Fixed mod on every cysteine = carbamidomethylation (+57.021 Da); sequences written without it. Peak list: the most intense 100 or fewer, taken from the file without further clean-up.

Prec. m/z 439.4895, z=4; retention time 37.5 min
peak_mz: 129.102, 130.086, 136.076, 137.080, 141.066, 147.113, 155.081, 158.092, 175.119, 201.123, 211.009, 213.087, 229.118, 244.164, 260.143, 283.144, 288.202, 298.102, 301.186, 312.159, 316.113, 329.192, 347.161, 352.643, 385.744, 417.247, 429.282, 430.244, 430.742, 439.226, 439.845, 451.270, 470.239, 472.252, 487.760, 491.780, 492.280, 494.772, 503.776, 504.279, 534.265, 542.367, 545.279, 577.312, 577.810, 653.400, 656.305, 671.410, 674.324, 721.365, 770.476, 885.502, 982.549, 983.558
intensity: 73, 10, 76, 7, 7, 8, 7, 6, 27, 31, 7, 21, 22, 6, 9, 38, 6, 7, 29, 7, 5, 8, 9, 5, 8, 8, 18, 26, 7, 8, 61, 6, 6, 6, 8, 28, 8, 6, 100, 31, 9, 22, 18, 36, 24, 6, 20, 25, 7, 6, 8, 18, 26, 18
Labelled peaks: {"147.113": "y1 +K", "244.164": "y2 +P", "301.186": "y3 +G", "429.282": "y4 +K", "542.367": "y5 +I", "671.410": "y6 +E", "770.476": "y7 +V", "385.744": "y7++", "885.502": "y8 +D", "982.549": "y9 +P", "491.780": "y9++", "229.118": "b2 +VE", "674.324": "b6", "129.102": "y1-H2O", "130.086": "y1-NH3", "653.400": "y6-H2O", "656.305": "b6-H2O", "534.265": "b10-NH3++", "201.123": "a2", "298.102": "internal EGE-H2O", "316.113": "internal EGE", "492.280": "y9++ isotope", "983.558": "y9 isotope"}
Suggested sequence: VEGEMKVPDVEIKGPK
Probability correct: 99%
Mods: none | Calculated mass: 1753.9284 Da | Precursor error: +0.3 ppm | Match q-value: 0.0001 | Source protein: Neuroblast differentiation-associated protein AHNAK (AHNAK, Q09666) | Location: 1220-1235 | Taxon: Homo sapiens | Measured neutral mass: 1753.929 Da

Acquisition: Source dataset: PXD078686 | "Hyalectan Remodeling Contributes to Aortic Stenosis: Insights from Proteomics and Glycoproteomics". Origin (species): Homo sapiens. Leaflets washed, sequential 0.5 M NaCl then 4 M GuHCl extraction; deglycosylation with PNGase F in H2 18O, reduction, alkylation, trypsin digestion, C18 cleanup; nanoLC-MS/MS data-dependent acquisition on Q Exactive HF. Conditions of this sample: material: aortic valve leaflet; extract: 4 M guanidine hydrochloride extract (core matrisome), deglycosylated. Digested with trypsin. MS instrument: Q Exactive HF | fragmentation: HCD.